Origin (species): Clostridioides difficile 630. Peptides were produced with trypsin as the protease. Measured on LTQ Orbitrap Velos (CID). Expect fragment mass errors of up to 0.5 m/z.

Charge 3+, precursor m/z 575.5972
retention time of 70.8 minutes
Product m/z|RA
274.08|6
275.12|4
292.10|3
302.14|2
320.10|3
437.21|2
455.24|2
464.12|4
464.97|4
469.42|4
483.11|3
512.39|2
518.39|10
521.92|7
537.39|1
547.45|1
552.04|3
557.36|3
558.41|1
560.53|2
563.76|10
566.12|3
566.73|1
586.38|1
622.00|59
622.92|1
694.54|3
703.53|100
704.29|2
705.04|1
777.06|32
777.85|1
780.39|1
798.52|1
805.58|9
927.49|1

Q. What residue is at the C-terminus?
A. Lysine (K)

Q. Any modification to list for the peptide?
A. No, there is none to report.

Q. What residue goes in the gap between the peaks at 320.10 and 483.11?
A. With a residue mass of 163.06, tyrosine (Y) matches the gap of 163.01.

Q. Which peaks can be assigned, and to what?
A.
622.00 y10 2+
703.53 y11 2+
469.42 y11 3+
777.06 y12 2+
518.39 y12 3+
805.58 y13 2+
320.10 b3
483.11 b4
552.04 b5-H2O
292.10 a3

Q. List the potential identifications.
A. DGFYSIDFNDFEKK 0.99

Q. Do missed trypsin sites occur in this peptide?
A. 1 in total, after K13.

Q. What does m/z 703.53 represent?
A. m/z 703.53 = y11 2+; the last 11 residues (YSIDFNDFEKK), charge 2+.